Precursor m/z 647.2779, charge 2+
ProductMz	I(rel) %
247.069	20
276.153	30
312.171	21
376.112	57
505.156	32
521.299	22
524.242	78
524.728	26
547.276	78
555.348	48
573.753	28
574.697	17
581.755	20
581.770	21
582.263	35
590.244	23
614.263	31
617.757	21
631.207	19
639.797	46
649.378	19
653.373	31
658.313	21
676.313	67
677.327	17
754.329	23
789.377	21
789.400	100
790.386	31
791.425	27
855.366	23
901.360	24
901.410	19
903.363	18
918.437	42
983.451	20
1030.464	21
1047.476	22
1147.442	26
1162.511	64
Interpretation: MDEELERDEK - 99%
Modifications: none | Molecular formula: C51H84N14O23S | Calculated mass: 1292.5554 Da | Error: -11.0 ppm | Cleavages seen: 9 of 9 | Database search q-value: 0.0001 | Order not fixed by the main ion series: none
Peak identities: 789.40 = y6 | 547.28 = y4 | 524.24 = y8^2 | 676.31 = y5 | 1162.51 = y9 | 376.11 = b3 | 918.44 = y7 | 505.16 = b4 | 276.15 = y2 | 1147.44 = b9 | 1047.48 = y8 | 1030.46 = y8-17 | 581.77 = y9^2 | 658.31 = y5-18 | 247.07 = b2 | 901.41 = y7-17 | 903.36 = b7

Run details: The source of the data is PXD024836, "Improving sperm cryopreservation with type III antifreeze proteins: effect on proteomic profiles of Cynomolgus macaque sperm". Experimental condition: organism: Macaca fascicularis; material: sperm. Enzyme: trypsin. Acquired on timsTOF Pro.